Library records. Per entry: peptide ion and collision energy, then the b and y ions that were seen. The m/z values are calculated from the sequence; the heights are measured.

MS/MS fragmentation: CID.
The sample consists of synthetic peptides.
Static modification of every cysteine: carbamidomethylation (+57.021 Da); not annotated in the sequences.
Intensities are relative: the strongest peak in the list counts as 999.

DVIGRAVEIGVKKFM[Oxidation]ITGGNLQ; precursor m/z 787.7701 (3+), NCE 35
1252.672 | 20 <y(11)>
1237.726 | 40 <b(12)>
1124.577 | 50 <y(10)>
1109.631 | 699 <b(11)>
1108.117 | 999 <b(21)^2>
1074.104 | 20 <y(20)^2>
1051.575 | 470 <b(20)^2>
1017.562 | 20 <y(19)^2>
1010.563 | 170 <b(10)>
996.482 | 50 <y(9)>
994.554 | 120 <b(19)^2>
989.051 | 20 <y(18)^2>
966.043 | 90 <b(18)^2>
953.541 | 160 <b(9)>
937.532 | 230 <b(17)^2>
911.001 | 30 <y(17)^2>
887.008 | 320 <b(16)^2>
875.482 | 20 <y(16)^2>
849.413 | 20 <y(8)>
840.457 | 360 <b(8)>
830.466 | 170 <b(15)^2>
825.948 | 20 <y(15)^2>
761.427 | 440 <y(14)^2>
756.948 | 70 <b(14)^2>
711.415 | 140 <b(7)>
704.884 | 50 <y(13)^2>
702.378 | 80 <y(7)>
683.414 | 100 <b(13)^2>
676.374 | 20 <y(12)^2>
626.840 | 40 <y(11)^2>
619.367 | 20 <b(12)^2>
612.346 | 20 <b(6)>
589.294 | 70 <y(6)>
555.319 | 30 <b(11)^2>
541.309 | 30 <b(5)>
505.785 | 30 <b(10)^2>
488.246 | 40 <y(5)>
477.274 | 10 <b(9)^2>
420.732 | 10 <b(8)^2>
260.160 | 40 <y(2)>

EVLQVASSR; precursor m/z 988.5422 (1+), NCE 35
859.500 | 999 <y(8)>
814.430 | 30 <b(8)>
760.431 | 100 <y(7)>
727.398 | 30 <b(7)>
647.347 | 80 <y(6)>
640.366 | 110 <b(6)>
569.329 | 180 <b(5)>
519.289 | 110 <y(5)>
470.261 | 100 <b(4)>
420.220 | 110 <y(4)>
349.183 | 50 <y(3)>
342.202 | 60 <b(3)>

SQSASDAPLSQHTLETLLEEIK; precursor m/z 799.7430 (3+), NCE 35
1126.058 | 10 <b(21)^2>
1091.566 | 999 <y(20)^2>
1087.625 | 20 <y(9)>
1069.516 | 40 <b(20)^2>
1048.050 | 290 <y(19)^2>
1012.531 | 350 <y(18)^2>
1004.995 | 10 <b(19)^2>
974.540 | 20 <y(8)>
969.015 | 160 <y(17)^2>
911.501 | 150 <y(16)^2>
875.983 | 180 <y(15)^2>
845.498 | 20 <y(7)>
827.457 | 20 <y(14)^2>
776.866 | 50 <b(15)^2>
770.914 | 30 <y(13)^2>
744.450 | 20 <y(6)>
727.398 | 20 <y(12)^2>
712.344 | 20 <b(14)^2>
663.369 | 10 <y(11)^2>
647.263 | 10 <b(7)>
631.366 | 20 <y(5)>
576.226 | 10 <b(6)>
303.130 | 20 <b(3)>

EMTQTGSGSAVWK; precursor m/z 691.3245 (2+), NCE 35
1235.536 | 92 <b(12)>
1121.559 | 195 <y(11)>
1049.457 | 184 <b(11)>
1020.511 | 161 <y(10)>
950.388 | 34 <b(10)>
892.452 | 827 <y(9)>
879.351 | 34 <b(9)>
792.319 | 356 <b(8)>
791.405 | 999 <y(8)>
735.298 | 115 <b(7)>
734.383 | 264 <y(7)>
648.266 | 161 <b(6)>
647.351 | 459 <y(6)>
591.244 | 184 <b(5)>
590.330 | 115 <y(5)>
561.283 | 413 <y(11)^2>
510.759 | 57 <y(10)^2>
503.298 | 126 <y(4)>
490.197 | 46 <b(4)>
432.261 | 161 <y(3)>
362.138 | 46 <b(3)>
333.192 | 494 <y(2)>
261.090 | 46 <b(2)>

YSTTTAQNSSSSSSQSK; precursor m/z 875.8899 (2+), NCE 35
1604.667 | 40 <b(16)>
1587.709 | 30 <y(16)>
1517.635 | 70 <b(15)>
1500.677 | 60 <y(15)>
1399.630 | 150 <y(14)>
1389.576 | 30 <b(14)>
1302.544 | 60 <b(13)>
1298.582 | 519 <y(13)>
1215.512 | 40 <b(12)>
1197.534 | 889 <y(12)>
1128.480 | 70 <b(11)>
1126.497 | 869 <y(11)>
1041.448 | 60 <b(10)>
998.439 | 999 <y(10)>
954.416 | 120 <b(9)>
884.396 | 430 <y(9)>
867.384 | 500 <b(8)>
797.364 | 500 <y(8)>
794.358 | 60 <y(16)^2>
753.341 | 170 <b(7)>
750.842 | 230 <y(15)^2>
710.332 | 400 <y(7)>
700.318 | 140 <y(14)^2>
649.795 | 40 <y(13)^2>
625.283 | 80 <b(6)>
623.299 | 360 <y(6)>
599.271 | 40 <y(12)^2>
563.752 | 30 <y(11)^2>
554.246 | 80 <b(5)>
536.267 | 330 <y(5)>
453.198 | 20 <b(4)>
449.235 | 130 <y(4)>
399.185 | 30 <y(8)^2>
362.203 | 50 <y(3)>

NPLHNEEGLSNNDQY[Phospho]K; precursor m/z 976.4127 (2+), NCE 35
1805.713 | 40 <b(15)>
1740.723 | 30 <y(14)>
1627.638 | 260 <y(13)>
1562.683 | 60 <b(14)>
1490.579 | 350 <y(12)>
1434.624 | 190 <b(13)>
1376.537 | 140 <y(11)>
1319.597 | 70 <b(12)>
1247.494 | 110 <y(10)>
1205.555 | 80 <b(11)>
1118.451 | 509 <y(9)>
1091.512 | 80 <b(10)>
1061.430 | 80 <y(8)>
1004.480 | 500 <b(9)>
948.346 | 659 <y(7)>
919.391 | 529 <y(15)^2>
903.360 | 490 <b(15)^2>
891.396 | 110 <b(8)>
870.865 | 939 <y(14)^2>
861.314 | 290 <y(6)>
834.374 | 360 <b(7)>
814.323 | 999 <y(13)^2>
747.271 | 100 <y(5)>
745.793 | 130 <y(12)^2>
717.816 | 60 <b(13)^2>
705.331 | 250 <b(6)>
688.772 | 150 <y(11)^2>
660.302 | 30 <b(12)^2>
633.228 | 130 <y(4)>
624.251 | 30 <y(10)^2>
603.281 | 40 <b(11)^2>
576.289 | 70 <b(5)>
559.729 | 70 <y(9)^2>
546.259 | 10 <b(10)^2>
531.219 | 20 <y(8)^2>
518.201 | 200 <y(3)>
502.743 | 20 <b(9)^2>
462.246 | 130 <b(4)>
446.201 | 30 <b(8)^2>
390.142 | 50 <y(2)>

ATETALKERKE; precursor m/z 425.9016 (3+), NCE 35
602.830 | 300 <y(10)^2>
564.822 | 30 <b(10)^2>
561.299 | 20 <y(4)>
552.306 | 999 <y(9)^2>
487.785 | 190 <y(8)^2>
437.261 | 50 <y(7)^2>
432.257 | 10 <y(3)>
216.632 | 10 <y(3)^2>
173.092 | 70 <b(2)>